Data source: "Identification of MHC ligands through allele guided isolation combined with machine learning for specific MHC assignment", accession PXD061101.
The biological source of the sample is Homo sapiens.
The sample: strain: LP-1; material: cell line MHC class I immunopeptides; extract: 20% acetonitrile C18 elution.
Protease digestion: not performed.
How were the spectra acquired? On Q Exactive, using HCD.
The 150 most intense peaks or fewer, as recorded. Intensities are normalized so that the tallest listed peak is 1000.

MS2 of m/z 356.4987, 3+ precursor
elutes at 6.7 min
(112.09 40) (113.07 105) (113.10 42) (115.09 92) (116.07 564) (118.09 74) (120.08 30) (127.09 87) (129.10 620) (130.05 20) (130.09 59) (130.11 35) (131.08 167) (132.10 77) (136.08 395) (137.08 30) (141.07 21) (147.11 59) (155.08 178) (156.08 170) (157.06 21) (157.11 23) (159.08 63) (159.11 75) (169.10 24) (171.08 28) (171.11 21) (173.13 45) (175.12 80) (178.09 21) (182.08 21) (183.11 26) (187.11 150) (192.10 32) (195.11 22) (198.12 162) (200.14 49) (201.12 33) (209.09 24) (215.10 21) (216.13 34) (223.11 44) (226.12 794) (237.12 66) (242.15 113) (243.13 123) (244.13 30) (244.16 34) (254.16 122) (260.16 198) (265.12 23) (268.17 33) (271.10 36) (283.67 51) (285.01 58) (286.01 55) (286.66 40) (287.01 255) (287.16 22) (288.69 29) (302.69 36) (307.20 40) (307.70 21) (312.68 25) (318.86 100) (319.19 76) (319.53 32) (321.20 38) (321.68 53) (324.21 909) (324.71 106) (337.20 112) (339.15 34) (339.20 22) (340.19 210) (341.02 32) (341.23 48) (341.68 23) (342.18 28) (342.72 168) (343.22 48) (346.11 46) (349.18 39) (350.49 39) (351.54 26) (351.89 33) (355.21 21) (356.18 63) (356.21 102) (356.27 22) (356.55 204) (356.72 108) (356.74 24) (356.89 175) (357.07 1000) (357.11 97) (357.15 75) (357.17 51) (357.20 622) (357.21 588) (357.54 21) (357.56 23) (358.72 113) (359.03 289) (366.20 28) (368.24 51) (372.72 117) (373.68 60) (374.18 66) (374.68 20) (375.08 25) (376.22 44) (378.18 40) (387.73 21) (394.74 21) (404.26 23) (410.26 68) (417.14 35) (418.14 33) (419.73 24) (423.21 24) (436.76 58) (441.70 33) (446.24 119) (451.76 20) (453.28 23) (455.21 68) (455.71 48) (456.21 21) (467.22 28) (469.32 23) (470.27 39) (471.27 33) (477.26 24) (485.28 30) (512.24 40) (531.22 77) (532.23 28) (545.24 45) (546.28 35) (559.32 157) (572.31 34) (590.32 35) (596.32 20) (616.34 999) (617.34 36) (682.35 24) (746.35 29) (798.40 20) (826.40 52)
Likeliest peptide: GTYSKIM[+15.9949]DH (confidence 0.90)
PTMs: oxidation on M7
Calculated mass: 1066.4753 Da
Error: -1.0 ppm
Source protein: Rho-associated protein kinase 2 (ROCK2, O75116)
Observed mass: 1066.474 Da
Order not fixed by the main ion series: G1-T2, S4-K5
Matched peaks:
- 131.08: a2
- 136.08: imm. Y
- 137.08: imm. Y 13C
- 141.07: b2-H2O
- 156.08: y1
- 159.08: b2
- 271.10: y2
- 341.68: y6-CH4SO++
- 350.49: precursor-H2O+++
- 373.68: y6++
- 418.14: y3
- 423.21: y7-CH4SO++
- 455.21: y7++
- 455.71: y7++ 13C
- 456.21: y7++ 13C2
- 467.22: y4-CH4SO
- 531.22: y4
- 532.23: y4 13C
- 682.35: y6-CH4SO
- 746.35: y6